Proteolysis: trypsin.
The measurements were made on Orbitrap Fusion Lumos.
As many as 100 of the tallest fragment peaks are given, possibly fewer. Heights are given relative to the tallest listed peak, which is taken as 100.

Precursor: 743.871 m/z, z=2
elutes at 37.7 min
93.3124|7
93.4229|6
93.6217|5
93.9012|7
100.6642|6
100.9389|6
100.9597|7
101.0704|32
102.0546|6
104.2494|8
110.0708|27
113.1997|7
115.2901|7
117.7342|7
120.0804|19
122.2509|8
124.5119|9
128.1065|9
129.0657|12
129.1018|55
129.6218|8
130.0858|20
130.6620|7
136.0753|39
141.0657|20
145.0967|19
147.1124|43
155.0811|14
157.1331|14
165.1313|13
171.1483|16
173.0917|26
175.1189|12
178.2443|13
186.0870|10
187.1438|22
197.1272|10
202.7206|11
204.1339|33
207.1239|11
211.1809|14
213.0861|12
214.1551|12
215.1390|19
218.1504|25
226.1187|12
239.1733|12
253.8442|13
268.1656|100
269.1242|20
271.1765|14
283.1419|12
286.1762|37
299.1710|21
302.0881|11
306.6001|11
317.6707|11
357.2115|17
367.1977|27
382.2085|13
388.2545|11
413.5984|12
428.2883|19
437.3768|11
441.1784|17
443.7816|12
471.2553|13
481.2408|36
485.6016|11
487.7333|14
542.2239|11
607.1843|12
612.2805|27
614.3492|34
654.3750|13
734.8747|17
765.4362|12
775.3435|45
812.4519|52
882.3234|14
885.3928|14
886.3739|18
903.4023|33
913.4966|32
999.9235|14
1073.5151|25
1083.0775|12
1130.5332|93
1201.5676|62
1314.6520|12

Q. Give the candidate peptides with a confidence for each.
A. ATLAGGIQYMNYGK
Match probability: 99%
Alternative assignments: none in contention

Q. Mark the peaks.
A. {"147.11": "y1", "204.13": "y2", "367.20": "y3", "481.24": "y4", "612.28": "y5", "775.34": "y6", "903.40": "y7", "1073.52": "y9", "1130.53": "y10", "1201.57": "y11", "1314.65": "y12", "173.09": "b2", "286.18": "b3", "357.21": "b4", "471.26": "b6", "129.10": "y1-H2O", "130.09": "y1-NH3", "886.37": "y7-NH3", "155.08": "b2-H2O", "268.17": "b3-H2O", "145.10": "a2", "129.07": "internal AG", "186.09": "internal AGG", "187.14": "internal TL-CO", "197.13": "internal TL-H2O", "215.14": "internal TL", "299.17": "internal GIQ", "101.07": "Imm-Q", "136.08": "Imm-Y"}

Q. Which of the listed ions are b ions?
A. b2, b3, b4 and b6.

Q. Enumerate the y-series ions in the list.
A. y1, y2, y3, y4, y5, y6, y7, y9, y10, y11 and y12.